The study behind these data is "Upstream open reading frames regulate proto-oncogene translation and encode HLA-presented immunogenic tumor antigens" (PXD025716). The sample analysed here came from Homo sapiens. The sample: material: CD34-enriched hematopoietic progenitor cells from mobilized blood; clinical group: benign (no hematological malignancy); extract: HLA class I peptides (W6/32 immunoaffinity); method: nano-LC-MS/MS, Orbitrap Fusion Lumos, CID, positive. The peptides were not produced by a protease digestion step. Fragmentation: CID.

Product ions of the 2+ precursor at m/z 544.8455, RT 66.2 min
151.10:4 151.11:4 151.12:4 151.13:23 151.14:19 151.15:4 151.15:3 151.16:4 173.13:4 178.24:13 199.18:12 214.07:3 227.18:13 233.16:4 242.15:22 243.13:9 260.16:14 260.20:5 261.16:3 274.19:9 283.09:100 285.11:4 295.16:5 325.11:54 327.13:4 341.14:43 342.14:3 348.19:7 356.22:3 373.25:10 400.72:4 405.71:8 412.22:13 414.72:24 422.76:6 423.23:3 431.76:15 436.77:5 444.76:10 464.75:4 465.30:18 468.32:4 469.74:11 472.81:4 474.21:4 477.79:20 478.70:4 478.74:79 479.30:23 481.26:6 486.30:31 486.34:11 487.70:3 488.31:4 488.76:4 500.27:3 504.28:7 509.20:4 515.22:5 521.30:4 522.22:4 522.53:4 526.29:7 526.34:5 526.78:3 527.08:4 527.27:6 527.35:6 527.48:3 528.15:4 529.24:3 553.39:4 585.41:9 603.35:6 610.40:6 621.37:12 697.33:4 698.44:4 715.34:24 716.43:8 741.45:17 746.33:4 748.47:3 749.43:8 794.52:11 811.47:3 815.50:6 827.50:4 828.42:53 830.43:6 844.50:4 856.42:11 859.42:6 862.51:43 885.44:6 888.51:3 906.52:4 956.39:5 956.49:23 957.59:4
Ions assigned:
274.19  y2 +RV
486.34  y4 +LV
585.41  y5 +V
748.47  y6 +Y
862.51  y7 +N
431.76  y7(2+)
488.31  y8(2+) +L
227.18  b2 +IL
504.28  b4 +NY
603.35  b5 +V
716.43  b6 +L
815.50  b7 +V
486.30  b8(2+) +R
477.79  b8-NH3(2+)
199.18  a2
Candidate: ILNYVLVRV
Certainty: 99%
Alternative assignments: nothing close
Chemical formula: C52H89N13O12 | Calculated mass: 1087.6754 Da | Bond coverage: 8 of 8 | Source protein: Meiotic recombination protein REC8 homolog (REC8, O95072) | Position in protein: 45-53 | Neutral mass: 1087.676 Da | Residues whose order the peaks leave open: none
Likely interfering peptide: YHVDSLLQL, 2+, precursor 544.29. Ions: y2 260.16, y3 373.25, b4 515.22, b6 715.34, b7 828.42, b8 956.49